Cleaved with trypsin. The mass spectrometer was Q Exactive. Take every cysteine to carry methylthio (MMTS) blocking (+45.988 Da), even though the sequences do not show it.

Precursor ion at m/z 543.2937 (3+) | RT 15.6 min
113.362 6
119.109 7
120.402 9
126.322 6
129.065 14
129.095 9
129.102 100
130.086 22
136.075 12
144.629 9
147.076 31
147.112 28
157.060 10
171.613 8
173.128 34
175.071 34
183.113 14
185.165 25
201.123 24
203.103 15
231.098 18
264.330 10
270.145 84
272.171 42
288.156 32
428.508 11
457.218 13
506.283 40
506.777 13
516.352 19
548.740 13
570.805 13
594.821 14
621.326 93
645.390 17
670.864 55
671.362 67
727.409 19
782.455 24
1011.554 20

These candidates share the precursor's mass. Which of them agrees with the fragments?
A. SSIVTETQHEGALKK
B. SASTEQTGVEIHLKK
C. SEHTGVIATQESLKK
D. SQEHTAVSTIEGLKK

Best fit: A
b and y ions matched to peaks: 12 for A, 1 for B, 1 for C and 1 for D.

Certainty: almost certain
Peak assignments: 129.065 is int. GA, 129.102 is y1-H2O, 130.086 is y1-NH3, 147.076 is a2, 147.112 is y1, 157.060 is b2-H2O, 173.128 is int. SI-CO, 175.071 is b2, 183.113 is int. SI-H2O, 201.123 is int. SI, 203.103 is int. TE-CO, 231.098 is int. TE, 270.145 is b3-H2O, 288.156 is b3, 506.283 is y9 2+, 516.352 is y5, 570.805 is y10 2+, 621.326 is y11 2+, 645.390 is y6, 670.864 is y12 2+, 671.362 is y12 2+ M+1, 727.409 is y13 2+, 782.455 is y7, 1011.554 is y9